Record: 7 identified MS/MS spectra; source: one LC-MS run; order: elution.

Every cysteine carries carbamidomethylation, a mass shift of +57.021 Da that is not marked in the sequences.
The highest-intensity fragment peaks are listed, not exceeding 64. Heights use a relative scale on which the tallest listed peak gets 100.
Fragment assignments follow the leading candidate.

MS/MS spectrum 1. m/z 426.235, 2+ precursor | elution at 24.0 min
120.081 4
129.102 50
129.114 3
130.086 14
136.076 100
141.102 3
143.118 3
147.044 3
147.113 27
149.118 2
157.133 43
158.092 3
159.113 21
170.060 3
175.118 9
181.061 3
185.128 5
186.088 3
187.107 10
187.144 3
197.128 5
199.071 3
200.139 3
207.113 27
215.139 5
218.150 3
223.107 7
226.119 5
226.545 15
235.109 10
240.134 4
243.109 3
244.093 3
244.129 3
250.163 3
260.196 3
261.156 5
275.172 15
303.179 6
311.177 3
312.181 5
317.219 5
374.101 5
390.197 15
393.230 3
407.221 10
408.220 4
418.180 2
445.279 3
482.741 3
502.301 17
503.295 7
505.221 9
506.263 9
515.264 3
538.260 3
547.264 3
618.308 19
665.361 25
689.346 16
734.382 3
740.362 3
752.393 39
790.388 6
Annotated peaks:
* 129.10 = y1-H2O
* 130.09 = y1-NH3
* 136.08 = immonium Y
* 147.11 = y1
* 158.09 = int GQ-CO
* 159.11 = a2
* 186.09 = int GQ
* 187.11 = b2
* 243.11 = int GQG
* 260.20 = y2
* 317.22 = y3
* 445.28 = y4
* 502.30 = y5
* 665.36 = y6
* 734.38 = y7-H2O
* 752.39 = y7
Candidates:
#1 VSYGQGLK (99%)
Formula: C38H62N10O12
Calculated monoisotopic mass: 850.4549 Da
Neutral mass: 850.455 Da
Residues the ladder does not order: none

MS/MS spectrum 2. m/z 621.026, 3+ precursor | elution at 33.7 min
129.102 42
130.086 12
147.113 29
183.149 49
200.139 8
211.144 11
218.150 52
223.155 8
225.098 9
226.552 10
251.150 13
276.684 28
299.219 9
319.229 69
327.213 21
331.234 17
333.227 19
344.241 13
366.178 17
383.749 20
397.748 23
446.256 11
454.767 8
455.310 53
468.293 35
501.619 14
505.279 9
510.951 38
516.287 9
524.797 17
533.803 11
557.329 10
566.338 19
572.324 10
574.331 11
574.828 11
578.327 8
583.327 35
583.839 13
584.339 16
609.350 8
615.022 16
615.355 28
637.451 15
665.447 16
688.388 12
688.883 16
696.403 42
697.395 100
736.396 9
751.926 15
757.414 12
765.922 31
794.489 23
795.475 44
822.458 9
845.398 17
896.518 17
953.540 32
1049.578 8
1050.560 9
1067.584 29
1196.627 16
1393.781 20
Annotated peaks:
* 129.10 = y1-H2O
* 130.09 = y1-NH3
* 147.11 = y1
* 183.15 = int PI-CO
* 200.14 = y2-H2O
* 211.14 = int PI
* 218.15 = y2
* 223.16 = int HI-CO
* 251.15 = int HI
* 276.68 = b5++
* 299.22 = a3
* 327.21 = b3
* 331.23 = y3
* 333.23 = b6++
* 366.18 = int IDH
* 397.75 = b7++
* 446.26 = b8-NH3++
* 454.77 = b8++
* 455.31 = b4
* 468.29 = y4
* 524.80 = b10-H2O++
* 533.80 = b10++
* 574.33 = b11-H2O++
* 574.83 = b11-NH3++
* 615.02 = parent-H2O+++
* 615.36 = parent-NH3+++
* 637.45 = a6
* 665.45 = b6
* 688.39 = b13-H2O++
* 688.88 = b13-NH3++
* 696.40 = y6
* 697.40 = b13++
* 757.41 = b14-NH3++
* 765.92 = b14++
* 794.49 = b7
* 795.48 = y7
* 822.46 = b15++
* 896.52 = y8
* 953.54 = y9
* 1049.58 = b10-NH3
* 1050.56 = y10-NH3
* 1067.58 = y10
* 1196.63 = y11
* 1393.78 = b13
Candidates:
#1 RGIKPIENGTVIDHIAK (99%)
Formula: C82H141N25O24
Calculated monoisotopic mass: 1860.0581 Da
Neutral mass: 1860.056 Da
Residues the ladder does not order: R1-I3, I12-D13

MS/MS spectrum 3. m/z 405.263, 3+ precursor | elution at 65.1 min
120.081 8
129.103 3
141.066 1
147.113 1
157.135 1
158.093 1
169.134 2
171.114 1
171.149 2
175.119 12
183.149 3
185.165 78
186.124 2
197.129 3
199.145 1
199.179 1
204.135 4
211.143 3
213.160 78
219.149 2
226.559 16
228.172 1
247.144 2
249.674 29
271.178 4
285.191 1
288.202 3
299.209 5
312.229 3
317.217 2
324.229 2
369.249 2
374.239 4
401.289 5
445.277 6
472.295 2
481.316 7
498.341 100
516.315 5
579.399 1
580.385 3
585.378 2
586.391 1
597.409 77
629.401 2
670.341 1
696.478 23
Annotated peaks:
* 129.10 = y1-H2O
* 147.11 = y1
* 186.12 = y2-H2O
* 204.14 = y2
* 299.21 = y3-H2O
* 317.22 = y3
* 374.24 = y4
* 445.28 = y5
* 472.30 = b4
* 516.32 = y6
* 585.38 = b5
* 629.40 = y7
Candidates:
#1 MKVLILAAGLGK (90%)
Formula: C56H104N14O13S
Calculated monoisotopic mass: 1212.7628 Da
Neutral mass: 1212.767 Da
Residues the ladder does not order: M1-L4

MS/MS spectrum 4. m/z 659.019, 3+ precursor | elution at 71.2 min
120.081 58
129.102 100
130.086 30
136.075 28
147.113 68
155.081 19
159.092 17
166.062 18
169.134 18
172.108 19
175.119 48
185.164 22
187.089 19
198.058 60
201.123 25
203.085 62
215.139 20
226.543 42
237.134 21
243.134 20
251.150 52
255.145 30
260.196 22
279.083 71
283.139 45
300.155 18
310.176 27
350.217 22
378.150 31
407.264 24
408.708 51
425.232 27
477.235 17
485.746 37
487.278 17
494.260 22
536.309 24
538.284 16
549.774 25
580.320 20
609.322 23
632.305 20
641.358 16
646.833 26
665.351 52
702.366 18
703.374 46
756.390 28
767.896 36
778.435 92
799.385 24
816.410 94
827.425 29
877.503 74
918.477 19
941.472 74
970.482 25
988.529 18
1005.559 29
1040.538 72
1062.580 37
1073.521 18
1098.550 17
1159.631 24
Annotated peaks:
* 120.08 = immonium F
* 129.10 = y1-H2O
* 130.09 = y1-NH3
* 147.11 = y1
* 155.08 = int PG
* 215.14 = int IE-CO
* 237.13 = int HV
* 243.13 = int IE
* 251.15 = b2
* 260.20 = y2
* 283.14 = int PGQ
* 350.22 = b3
* 407.26 = y3
* 408.71 = b7++
* 477.24 = b9-NH3++
* 485.75 = b9++
* 487.28 = b4
* 536.31 = y4
* 549.77 = b10++
* 580.32 = y10++
* 665.35 = y5
* 702.37 = b6
* 778.44 = y6
* 799.39 = b7-NH3
* 816.41 = b7
* 877.50 = y7
* 970.48 = b9
* 988.53 = y8-NH3
* 1005.56 = y8
* 1062.58 = y9
* 1098.55 = b10
* 1159.63 = y10
Candidates:
#1 LHVHTNNPGQVIEEFLK (99%)
Formula: C89H139N25O26
Calculated monoisotopic mass: 1974.0323 Da
Neutral mass: 1974.035 Da
Residues the ladder does not order: L1-H2, T5-N6
Likely interfering peptide: M[Oxidation]MVNAFAEVYK/2 at m/z 659.81, with b2 279.08, y2 310.18, b3 378.15, y4 538.28, y5 609.32, y6 756.39, y7 827.43, y8 941.47, y9 1040.54

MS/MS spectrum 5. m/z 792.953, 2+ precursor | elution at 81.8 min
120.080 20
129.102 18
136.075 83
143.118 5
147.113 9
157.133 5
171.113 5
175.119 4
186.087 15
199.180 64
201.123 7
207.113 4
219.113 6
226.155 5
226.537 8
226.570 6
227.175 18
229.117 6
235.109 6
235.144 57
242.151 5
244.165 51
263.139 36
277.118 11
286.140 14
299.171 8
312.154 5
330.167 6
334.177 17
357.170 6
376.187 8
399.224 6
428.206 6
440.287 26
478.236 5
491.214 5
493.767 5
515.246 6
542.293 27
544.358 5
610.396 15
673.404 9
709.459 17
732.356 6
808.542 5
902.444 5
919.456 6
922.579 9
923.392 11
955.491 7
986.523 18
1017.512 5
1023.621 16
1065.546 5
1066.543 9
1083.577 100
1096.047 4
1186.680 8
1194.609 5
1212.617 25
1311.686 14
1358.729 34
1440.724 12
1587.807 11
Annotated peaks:
* 129.10 = y1-H2O
* 136.08 = immonium Y
* 147.11 = y1
* 199.18 = a2
* 226.16 = y2-H2O
* 227.18 = b2
* 244.17 = y2
* 286.14 = int IGD
* 399.22 = b4
* 440.29 = y4
* 610.40 = y6
* 709.46 = y7
* 922.58 = y9
* 1023.62 = y10
* 1186.68 = y11
* 1358.73 = y13
Candidates:
#1 IIGDYTNVVGLPVPK (99%)
Formula: C74H121N17O21
Calculated monoisotopic mass: 1583.8923 Da
Neutral mass: 1583.891 Da
Residues the ladder does not order: G3-D4, N7-V8, G10-L11, P12-V13
Likely interfering peptide: VYAAGLDVFEVEPPTDELRQK/3 at m/z 792.74, with b2 263.14, b3 334.18, y4 544.36, y5 673.40, y8 986.52, y9 1083.58, y10 1212.62, y11 1311.69, y12 1440.72, y13 1587.81

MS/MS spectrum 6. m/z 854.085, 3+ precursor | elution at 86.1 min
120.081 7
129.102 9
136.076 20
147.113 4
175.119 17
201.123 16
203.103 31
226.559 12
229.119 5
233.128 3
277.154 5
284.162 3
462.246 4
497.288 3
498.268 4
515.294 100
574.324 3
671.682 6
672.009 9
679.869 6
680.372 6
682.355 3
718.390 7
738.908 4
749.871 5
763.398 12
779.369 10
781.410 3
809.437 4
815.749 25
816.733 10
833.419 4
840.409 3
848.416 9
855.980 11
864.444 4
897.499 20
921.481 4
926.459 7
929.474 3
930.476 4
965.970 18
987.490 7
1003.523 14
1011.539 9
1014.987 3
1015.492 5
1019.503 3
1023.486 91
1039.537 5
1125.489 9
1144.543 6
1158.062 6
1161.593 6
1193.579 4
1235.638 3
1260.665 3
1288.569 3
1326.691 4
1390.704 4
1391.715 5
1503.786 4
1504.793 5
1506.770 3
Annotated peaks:
* 120.08 = immonium F
* 136.08 = immonium Y
* 175.12 = y1
* 201.12 = a2
* 229.12 = b2
* 277.15 = int YI
* 497.29 = y5-H2O
* 498.27 = y5-NH3
* 515.29 = y5
* 718.39 = y12++
* 779.37 = b12++
* 815.75 = y20+++
* 848.42 = parent-NH3+++
* 864.44 = y14++
* 965.97 = b15++
* 1003.52 = y9
* 1023.49 = b16++
* 1125.49 = b9
* 1158.06 = y19-NH3++
* 1193.58 = b20++
Candidates:
#1 DIGFDREYEYIRPYIDPSGVR (90%)
Formula: C116H170N30O36
Calculated monoisotopic mass: 2559.2394 Da
Neutral mass: 2559.233 Da
Residues the ladder does not order: G3-E7, Y8-E9, Y10-R12, P13-I15, P17-V20

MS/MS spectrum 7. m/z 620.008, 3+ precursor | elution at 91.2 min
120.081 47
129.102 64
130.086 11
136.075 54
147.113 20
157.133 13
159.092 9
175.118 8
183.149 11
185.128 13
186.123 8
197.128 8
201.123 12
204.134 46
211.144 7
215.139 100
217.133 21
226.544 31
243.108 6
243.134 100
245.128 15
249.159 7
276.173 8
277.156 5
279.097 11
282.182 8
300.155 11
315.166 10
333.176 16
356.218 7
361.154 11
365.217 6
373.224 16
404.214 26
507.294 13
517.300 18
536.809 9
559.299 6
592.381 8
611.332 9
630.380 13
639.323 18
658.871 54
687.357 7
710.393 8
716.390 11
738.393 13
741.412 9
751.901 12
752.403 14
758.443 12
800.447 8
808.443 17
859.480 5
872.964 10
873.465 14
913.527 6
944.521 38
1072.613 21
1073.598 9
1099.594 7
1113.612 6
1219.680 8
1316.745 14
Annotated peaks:
* 120.08 = immonium F
* 129.10 = y1-H2O
* 130.09 = y1-NH3
* 147.11 = y1
* 157.13 = int IA-CO
* 159.09 = immonium W
* 185.13 = int IA
* 186.12 = y2-H2O
* 204.13 = y2
* 215.14 = a2
* 217.13 = int PF-CO
* 243.13 = b2
* 245.13 = int PF
* 276.17 = int FK
* 300.16 = int IAD
* 315.17 = y3-H2O
* 333.18 = y3
* 356.22 = b3
* 373.22 = int PFK
* 404.21 = y4
* 517.30 = y5
* 536.81 = y9++
* 559.30 = int PFKW
* 630.38 = y6
* 658.87 = y11++
* 687.36 = int PFKWQ
* 716.39 = y12++
* 741.41 = y7-NH3
* 751.90 = y13++
* 752.40 = y13++ iso1
* 758.44 = y7
* 800.45 = int PFKWQL
* 808.44 = y14++
* 872.96 = y15++
* 873.47 = y15++ iso1
* 944.52 = y8
* 1072.61 = y9
* 1219.68 = y10
* 1316.75 = y11
Candidates:
#1 IEIADPFKWQLLAEGK (99%)
Formula: C88H136N20O24
Calculated monoisotopic mass: 1857.0036 Da
Neutral mass: 1857.002 Da
Residues the ladder does not order: none

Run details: The sample was taken from Fervidobacterium pennivorans DSM 9078. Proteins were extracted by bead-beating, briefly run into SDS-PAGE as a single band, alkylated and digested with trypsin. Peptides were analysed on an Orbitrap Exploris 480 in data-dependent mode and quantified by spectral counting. Digest: trypsin. The instrument used was Orbitrap Exploris 480.